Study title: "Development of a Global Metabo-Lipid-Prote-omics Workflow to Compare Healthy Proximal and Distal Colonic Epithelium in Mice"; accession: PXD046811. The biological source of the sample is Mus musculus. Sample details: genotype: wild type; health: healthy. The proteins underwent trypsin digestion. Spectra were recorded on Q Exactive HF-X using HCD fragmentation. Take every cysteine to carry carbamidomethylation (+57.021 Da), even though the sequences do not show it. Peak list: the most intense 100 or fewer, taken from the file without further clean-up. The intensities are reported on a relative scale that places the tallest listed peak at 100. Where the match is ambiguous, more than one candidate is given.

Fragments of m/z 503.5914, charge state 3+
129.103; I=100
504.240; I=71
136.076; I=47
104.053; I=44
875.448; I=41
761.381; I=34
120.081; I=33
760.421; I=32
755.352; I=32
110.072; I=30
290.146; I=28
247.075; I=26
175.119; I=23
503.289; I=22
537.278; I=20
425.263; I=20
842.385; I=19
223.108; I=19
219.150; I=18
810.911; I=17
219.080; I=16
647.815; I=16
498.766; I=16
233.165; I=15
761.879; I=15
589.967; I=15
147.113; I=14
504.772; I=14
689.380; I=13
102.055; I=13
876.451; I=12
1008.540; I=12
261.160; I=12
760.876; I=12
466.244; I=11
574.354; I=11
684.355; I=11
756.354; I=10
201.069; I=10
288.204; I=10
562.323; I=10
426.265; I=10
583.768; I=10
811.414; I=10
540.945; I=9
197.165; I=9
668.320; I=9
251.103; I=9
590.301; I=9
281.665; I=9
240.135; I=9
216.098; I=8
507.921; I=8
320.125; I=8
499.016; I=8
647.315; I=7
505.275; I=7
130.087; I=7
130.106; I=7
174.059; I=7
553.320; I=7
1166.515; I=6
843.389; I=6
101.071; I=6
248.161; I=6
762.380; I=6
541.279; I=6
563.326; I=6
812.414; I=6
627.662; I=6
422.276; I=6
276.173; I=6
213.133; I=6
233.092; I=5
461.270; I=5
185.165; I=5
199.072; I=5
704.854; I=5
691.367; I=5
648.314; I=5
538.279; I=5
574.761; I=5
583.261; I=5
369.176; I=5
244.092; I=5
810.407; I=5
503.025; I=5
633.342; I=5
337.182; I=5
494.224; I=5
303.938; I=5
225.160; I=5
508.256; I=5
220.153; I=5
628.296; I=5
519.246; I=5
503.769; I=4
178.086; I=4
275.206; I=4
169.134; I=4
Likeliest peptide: NEEKPVQMMFKK 0.90
Molecular formula: C66H109N17O19S2
Theoretical neutral mass: 1507.7527 Da
Backbone bonds with an ion: 7 of 11
Neutral mass: 1507.752 Da
Marked peaks:
- y1, 147.11
- y2, 275.21
- y3, 422.28
- y4, 553.32
- y5, 684.36
- y8, 1008.54
- y10++, 633.34
- b2, 244.09
- y1-H2O, 129.10
- y1-NH3, 130.09
- a2, 216.10
- immonium Q, 101.07
- immonium E, 102.06
- immonium M, 104.05
- immonium F, 120.08
- y1-H2O isotope, 130.11
Likely interfering peptide: YSSMASGFR, charge 2, m/z 503.23; its peaks: y1 175.12, b2 251.10, y4 466.24, y5 537.28, y6 668.32, y7 755.35, y8 842.39